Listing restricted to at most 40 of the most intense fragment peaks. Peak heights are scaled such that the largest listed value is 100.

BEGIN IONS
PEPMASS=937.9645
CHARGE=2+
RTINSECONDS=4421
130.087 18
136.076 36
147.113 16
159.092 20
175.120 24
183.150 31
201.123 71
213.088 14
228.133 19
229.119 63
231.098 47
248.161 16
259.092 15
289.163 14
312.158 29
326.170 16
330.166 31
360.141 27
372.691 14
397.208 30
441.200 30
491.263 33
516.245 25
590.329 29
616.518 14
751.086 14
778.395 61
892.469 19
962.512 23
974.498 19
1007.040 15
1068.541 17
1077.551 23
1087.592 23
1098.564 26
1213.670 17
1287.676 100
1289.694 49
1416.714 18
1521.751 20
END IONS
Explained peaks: 147.113 [y1+] | 248.161 [y2+] | 491.263 [y4+] | 590.329 [y5+] | 778.395 [y7+] | 962.512 [y9+] | 1077.551 [y10+] | 1287.676 [y12+] | 1416.714 [y13+] | 229.119 [b2+] | 330.166 [b3+] | 130.087 [y1-NH3+] | 312.158 [b3-H2O+] | 441.200 [b4-H2O+] | 201.123 [a2+] | 213.088 [int TE-H2O] | 231.098 [int TE] | 259.092 [int EE] | 326.170 [int PID] | 360.141 [int TEE] | 397.208 [int PIDA] | 159.092 [imm(W)]
Putative peptide: DITEEPIDAIGMVGWTK (prob. 0.99)
Mass error: +0.7 ppm | Explained intensity: 65% | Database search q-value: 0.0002 | Precursor neutral mass: 1873.914 Da | Order not shown by the fragments: D1-I2, P6-I7, A9-I10, G11-M12, G14-W15

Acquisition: Digestion enzyme: trypsin. Fragmentation by HCD.